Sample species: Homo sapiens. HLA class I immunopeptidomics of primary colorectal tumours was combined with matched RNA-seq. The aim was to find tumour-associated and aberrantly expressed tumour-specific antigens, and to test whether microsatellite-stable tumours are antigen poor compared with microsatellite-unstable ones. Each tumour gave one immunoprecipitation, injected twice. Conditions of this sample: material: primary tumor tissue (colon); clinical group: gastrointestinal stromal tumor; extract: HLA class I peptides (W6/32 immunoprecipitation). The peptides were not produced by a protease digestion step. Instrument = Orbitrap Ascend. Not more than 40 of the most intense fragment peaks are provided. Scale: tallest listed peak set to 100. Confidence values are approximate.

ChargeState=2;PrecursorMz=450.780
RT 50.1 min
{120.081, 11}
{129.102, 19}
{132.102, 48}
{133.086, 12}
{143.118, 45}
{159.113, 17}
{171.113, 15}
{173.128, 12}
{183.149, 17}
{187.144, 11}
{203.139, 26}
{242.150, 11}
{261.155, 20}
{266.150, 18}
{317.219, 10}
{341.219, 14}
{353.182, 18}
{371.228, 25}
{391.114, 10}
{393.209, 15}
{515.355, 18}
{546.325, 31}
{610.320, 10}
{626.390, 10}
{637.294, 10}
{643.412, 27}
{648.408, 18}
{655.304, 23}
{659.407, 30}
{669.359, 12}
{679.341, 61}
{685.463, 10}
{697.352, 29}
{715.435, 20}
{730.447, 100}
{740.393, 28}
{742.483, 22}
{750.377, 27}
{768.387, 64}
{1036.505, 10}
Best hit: AVALSALQK - 99%
Modified residues: none; Formula: C40H73N11O12; Calculated monoisotopic mass: 899.5440 Da; Bonds covered: 4 of 8; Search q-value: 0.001
Identified fragments: 129.102: y1-18 | 143.118: a2 | 171.113: b2 | 242.150: b3 | 371.228: y3-17 | 546.325: y5 | 626.390: b7 | 659.407: y6 | 730.447: y7